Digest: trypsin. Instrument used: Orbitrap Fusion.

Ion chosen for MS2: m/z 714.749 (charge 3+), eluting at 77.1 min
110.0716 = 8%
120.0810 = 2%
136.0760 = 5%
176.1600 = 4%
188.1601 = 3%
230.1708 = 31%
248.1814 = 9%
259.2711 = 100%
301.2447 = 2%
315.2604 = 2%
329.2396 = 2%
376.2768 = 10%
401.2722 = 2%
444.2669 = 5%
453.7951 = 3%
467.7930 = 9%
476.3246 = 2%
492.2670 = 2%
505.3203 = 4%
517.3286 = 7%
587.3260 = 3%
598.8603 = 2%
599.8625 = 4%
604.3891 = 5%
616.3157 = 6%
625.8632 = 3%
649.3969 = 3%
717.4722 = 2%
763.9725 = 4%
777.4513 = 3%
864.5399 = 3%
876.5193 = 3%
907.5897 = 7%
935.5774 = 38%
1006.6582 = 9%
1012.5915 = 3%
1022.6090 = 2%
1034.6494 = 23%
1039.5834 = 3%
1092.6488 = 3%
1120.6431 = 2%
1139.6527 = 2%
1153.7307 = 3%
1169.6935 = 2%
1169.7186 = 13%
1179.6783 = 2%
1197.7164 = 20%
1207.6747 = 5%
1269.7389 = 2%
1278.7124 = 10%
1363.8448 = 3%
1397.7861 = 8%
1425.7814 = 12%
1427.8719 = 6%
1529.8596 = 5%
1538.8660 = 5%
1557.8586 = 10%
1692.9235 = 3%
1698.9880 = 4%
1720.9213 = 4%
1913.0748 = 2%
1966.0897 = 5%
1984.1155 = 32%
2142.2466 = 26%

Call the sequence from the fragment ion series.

Given a precursor m/z of 714.749 and a charge of 3+, the neutral mass equals 2141.225 Da.

y series read C-terminus first; origin at water plus a proton (19.018):
y1 376.2768: +357.2590 = K(+229.16)
y2 505.3203: +129.0435 = E
y3 604.3891: +99.0688 = V
y4 717.4722: +113.0831 = L/I
y5 864.5399: +147.0677 = F
y6 935.5774: +71.0375 = A
y7 1022.6090: +87.0316 = S
y 1698.9880: +676.3790 = a gap, left open
Going from the last y ion to the whole peptide (MH+): 443.24 = maybe D + V, after taking off the terminal +229.16; order not shown

From a start of one proton (1.007), the b ions read from the N-terminal end:
b1 329.2396: +328.2323 = V with the terminal +229.16
b2 444.2669: +115.0273 = D
b4 616.3157: +172.0488 = maybe D + G; order not shown
b6 1120.6431: +504.3274 = maybe F + K(+229.16); order not shown
b7 1207.6747: +87.0316 = S
b8 1278.7124: +71.0377 = A
b9 1425.7814: +147.0690 = F
b10 1538.8660: +113.0846 = L/I
Remaining mass between the last b ion and MH+ - H2O: 585.36 = a gap, left open

The steps fix (+229.16)-VD[172.0488 Da][504.3274 Da]SAFLVEK(+229.16), where a mass stands for residues that they leave open. Mass does not tell L from I, so L stands for either.

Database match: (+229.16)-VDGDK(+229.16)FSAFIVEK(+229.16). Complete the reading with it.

172.0488 Da is GD, whose residues add up to 172.048.
504.3274 Da is K(+229.16)F, whose residues add up to 504.326.
The whole peptide comes to 2141.234 Da, against 2141.225 measured.

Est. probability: 0.99
Assignments:
* 120.0810 = imm. F
* 230.1708 = whole tag
* 301.2447 = a1
* 329.2396 = b1
* 376.2768 = y1
* 444.2669 = b2
* 505.3203 = y2
* 604.3891 = y3
* 616.3157 = b4
* 717.4722 = y4
* 763.9725 = y9^2+
* 864.5399 = y5
* 935.5774 = y6
* 1022.6090 = y7
* 1092.6488 = a6
* 1120.6431 = b6
* 1179.6783 = a7
* 1207.6747 = b7
* 1278.7124 = b8
* 1397.7861 = a9
* 1425.7814 = b9
* 1538.8660 = b10
* 1698.9880 = y11
* 2142.2466 = prec